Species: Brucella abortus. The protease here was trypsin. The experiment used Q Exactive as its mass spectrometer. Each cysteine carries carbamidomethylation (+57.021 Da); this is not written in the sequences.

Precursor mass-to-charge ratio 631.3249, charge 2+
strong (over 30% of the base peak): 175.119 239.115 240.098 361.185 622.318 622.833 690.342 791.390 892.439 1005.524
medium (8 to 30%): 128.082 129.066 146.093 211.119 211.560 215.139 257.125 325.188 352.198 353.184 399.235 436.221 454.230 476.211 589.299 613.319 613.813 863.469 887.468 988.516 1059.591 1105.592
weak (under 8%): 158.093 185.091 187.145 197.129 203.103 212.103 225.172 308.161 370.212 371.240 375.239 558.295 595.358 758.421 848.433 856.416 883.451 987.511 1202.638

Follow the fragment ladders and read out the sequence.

The uncharged mass of the precursor at m/z 631.3249 (2+) is 1260.635 Da.

y ladder as read from the C-terminus, with water plus a proton (19.018) as the base:
y1 175.119: +156.101 = R
y(n) 361.185: +186.066 = a gap that could be W, or A + D, or E + G
y(n) 476.211: +115.026 = D
y(n) 589.299: +113.088 = L/I
y(n) 690.342: +101.043 = T
y(n) 791.390: +101.048 = T
y(n) 892.439: +101.049 = T
y(n) 1005.524: +113.085 = L/I
Last y ion to MH+: 256.12 = a mass that would fit Q + Q

b ions: N-terminus first, starting mass one proton (1.007):
b2 257.125: +256.118 = a mass that would fit Q + Q
b3 370.212: +113.087 = L/I

So far the sequence reads [256.118]LTTTLD[186.066]R, with masses in place of the unread parts. Mass does not tell L from I, so L stands for either.

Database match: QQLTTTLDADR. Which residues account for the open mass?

Gap 256.118 -> QQ (256.117)
Gap 186.066 -> AD (186.064)
Whole peptide: calculated 1260.631 Da, measured 1260.635.

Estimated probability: 0.99
Peak identities:
| m/z | ion |
|---|---|
| 175.12 | y1 |
| 361.19 | y3 |
| 476.21 | y4 |
| 589.30 | y5 |
| 690.34 | y6 |
| 791.39 | y7 |
| 892.44 | y8 |
| 1005.52 | y9 |
| 257.13 | b2 |
| 370.21 | b3 |
| 158.09 | y1-NH3 |
| 987.51 | y9-H2O |
| 558.30 | y10-H2O^2+ |
| 239.12 | b2-H2O |
| 240.10 | b2-NH3 |
| 352.20 | b3-H2O |
| 353.18 | b3-NH3 |
| 454.23 | b4-NH3 |
| 883.45 | b8-H2O |
| 622.32 | precursor-H2O^2+ |
| 185.09 | internal TT-H2O |
| 187.15 | internal LT-CO |
| 197.13 | internal LT-H2O |
| 203.10 | internal TT |
| 215.14 | internal LT |
Probable second peptide in the scan: RLEPVYETVR (2+), giving y3 375.24, b3 399.24, b5 595.36, b6 758.42, y7 863.47, b7 887.47, b8 988.52, y9 1105.59